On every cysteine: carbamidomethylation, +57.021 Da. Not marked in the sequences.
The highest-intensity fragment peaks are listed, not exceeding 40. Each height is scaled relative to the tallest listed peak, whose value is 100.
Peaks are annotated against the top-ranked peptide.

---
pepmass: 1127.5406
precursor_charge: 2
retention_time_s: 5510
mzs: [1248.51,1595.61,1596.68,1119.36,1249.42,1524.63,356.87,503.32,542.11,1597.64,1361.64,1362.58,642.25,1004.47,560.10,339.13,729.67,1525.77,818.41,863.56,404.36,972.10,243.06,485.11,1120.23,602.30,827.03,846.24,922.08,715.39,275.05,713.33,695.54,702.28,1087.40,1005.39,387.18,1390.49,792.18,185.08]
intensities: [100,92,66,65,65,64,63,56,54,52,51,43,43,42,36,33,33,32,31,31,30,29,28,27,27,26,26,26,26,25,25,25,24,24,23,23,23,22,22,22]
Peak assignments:
- b2-H2O, 243.06
- y3, 275.05
- y4-NH3, 387.18
- y4, 404.36
- b4-H2O, 485.11
- y5, 503.32
- b5-H2O, 542.11
- b5, 560.10
- y6, 602.30
- b6-NH3, 642.25
- a7, 702.28
- b7-NH3, 713.33
- y7, 715.39
- y8, 846.24
- y10, 1004.47
- y10 13C, 1005.39
- y11, 1119.36
- y11 13C, 1120.23
- y12, 1248.51
- y12 13C, 1249.42
- y13, 1361.64
- y13 13C, 1362.58
- b13-H2O, 1390.49
- y14, 1524.63
- y14 13C, 1525.77
- y15, 1595.61
- y15 13C, 1596.68
Candidates, best first:
1. EMNQGVAYLEDGTMIVVEGAK, 99%
Chemical formula: C96H156N24O34S2 | Calculated mass: 2253.0657 Da | Protein match: PIN domain protein (HMPREF0389_00066, D6GR62) | Location: 309-329 | Order not shown by the fragments: E1-G5, G12-T13, G19-K21

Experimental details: The sample derives from Filifactor alocis. Conditions of this sample: material: cells; medium: fastidious anaerobe agar; time: 3 days; extract: tryptic digest (PreOmics iST). Digestion of the proteins employed trypsin. MS/MS on Orbitrap Fusion, fragmentation by HCD. Fragment masses are of low resolution, good to about 0.5 m/z.